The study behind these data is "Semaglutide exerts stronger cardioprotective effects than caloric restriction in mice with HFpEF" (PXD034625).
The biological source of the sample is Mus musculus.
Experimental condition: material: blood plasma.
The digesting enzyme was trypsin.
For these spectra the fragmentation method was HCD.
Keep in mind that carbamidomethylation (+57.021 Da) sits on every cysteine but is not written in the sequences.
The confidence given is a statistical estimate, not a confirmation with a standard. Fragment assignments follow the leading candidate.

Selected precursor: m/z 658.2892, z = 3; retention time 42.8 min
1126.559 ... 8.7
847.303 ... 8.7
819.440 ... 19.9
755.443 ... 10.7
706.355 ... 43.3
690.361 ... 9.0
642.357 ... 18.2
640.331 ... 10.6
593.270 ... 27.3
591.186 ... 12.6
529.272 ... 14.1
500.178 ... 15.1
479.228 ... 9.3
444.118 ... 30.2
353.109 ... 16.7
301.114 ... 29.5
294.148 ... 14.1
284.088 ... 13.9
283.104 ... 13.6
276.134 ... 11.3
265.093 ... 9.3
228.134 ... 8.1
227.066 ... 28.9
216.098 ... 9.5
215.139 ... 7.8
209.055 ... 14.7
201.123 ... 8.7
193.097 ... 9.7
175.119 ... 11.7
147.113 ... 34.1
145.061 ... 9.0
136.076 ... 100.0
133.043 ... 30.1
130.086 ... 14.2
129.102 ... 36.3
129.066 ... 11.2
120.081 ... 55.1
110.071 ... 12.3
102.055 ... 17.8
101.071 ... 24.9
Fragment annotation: 147.113 is y1, 294.148 is y2, 479.228 is y4, 593.270 is y5, 706.355 is y6, 819.440 is y7, 1126.559 is y10, 227.066 is b2, 284.088 is b3, 444.118 is b4, 591.186 is b5, 847.303 is b7, 129.102 is y1-H2O, 130.086 is y1-NH3, 529.272 is y5-CH4SO, 642.357 is y6-CH4SO, 755.443 is y7-CH4SO, 209.055 is b2-H2O, 102.055 is a1, 145.061 is internal SG, 216.098 is internal QS, 228.134 is internal LN, 276.134 is internal FQ, 101.071 is imm. Q, 120.081 is imm. F, 133.043 is imm. C(cam), 136.076 is imm. Y
Candidate peptides:
#1 EN(-17.03)GCFQQSGYLLNNAM(+15.99)K (70%)
Observed mass: 1971.846 Da